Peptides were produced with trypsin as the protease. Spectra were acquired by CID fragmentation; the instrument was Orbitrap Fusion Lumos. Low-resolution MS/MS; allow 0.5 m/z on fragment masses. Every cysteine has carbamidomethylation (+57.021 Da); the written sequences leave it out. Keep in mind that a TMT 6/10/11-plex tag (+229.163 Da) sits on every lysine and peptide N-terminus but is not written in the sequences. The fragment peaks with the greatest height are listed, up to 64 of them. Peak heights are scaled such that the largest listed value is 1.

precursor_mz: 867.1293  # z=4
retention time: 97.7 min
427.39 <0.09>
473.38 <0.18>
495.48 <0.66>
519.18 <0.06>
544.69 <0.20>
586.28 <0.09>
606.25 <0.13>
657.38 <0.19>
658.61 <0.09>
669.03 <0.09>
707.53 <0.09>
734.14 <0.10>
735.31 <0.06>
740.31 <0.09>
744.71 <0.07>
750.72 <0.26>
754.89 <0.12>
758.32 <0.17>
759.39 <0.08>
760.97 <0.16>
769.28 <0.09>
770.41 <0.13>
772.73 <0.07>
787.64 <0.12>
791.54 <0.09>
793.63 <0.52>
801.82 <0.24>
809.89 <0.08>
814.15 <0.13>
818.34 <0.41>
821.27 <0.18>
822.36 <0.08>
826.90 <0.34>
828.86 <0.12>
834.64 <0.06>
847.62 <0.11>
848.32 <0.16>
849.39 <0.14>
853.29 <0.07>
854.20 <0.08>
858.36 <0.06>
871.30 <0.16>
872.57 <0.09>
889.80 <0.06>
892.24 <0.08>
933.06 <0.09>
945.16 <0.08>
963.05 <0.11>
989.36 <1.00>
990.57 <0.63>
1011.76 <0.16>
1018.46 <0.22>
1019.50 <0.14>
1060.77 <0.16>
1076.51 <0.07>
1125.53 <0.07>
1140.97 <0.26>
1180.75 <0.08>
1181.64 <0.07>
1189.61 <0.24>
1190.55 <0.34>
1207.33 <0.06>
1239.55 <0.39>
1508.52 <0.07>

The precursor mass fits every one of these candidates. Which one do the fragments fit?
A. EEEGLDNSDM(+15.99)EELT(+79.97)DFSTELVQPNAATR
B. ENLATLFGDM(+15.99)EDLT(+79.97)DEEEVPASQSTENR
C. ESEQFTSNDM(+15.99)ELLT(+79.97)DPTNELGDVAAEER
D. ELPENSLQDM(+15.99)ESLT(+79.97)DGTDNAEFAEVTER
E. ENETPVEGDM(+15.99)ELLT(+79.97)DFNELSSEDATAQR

B, which is ENLATLFGDM(+15.99)EDLT(+79.97)DEEEVPASQSTENR. Matched fragment ions of the b and y series: 2 for A, 15 for B, 2 for C, 1 for D and 4 for E.

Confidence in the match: very high, 99%
Identified fragments: [(519.18, "y4"), (606.25, "y5"), (734.14, "y6"), (821.27, "y7"), (892.24, "y8"), (989.36, "y9"), (495.48, "y9^2"), (544.69, "y10^2"), (586.28, "b3"), (657.38, "b4"), (758.32, "b5"), (871.30, "b6"), (1018.46, "b7"), (1190.55, "b9"), (1060.77, "b16^2"), (1189.61, "b18^2"), (740.31, "b5-H2O"), (889.80, "b14-H3PO4^2"), (759.39, "b5 isotope"), (822.36, "y7 isotope"), (1019.50, "b7 isotope")]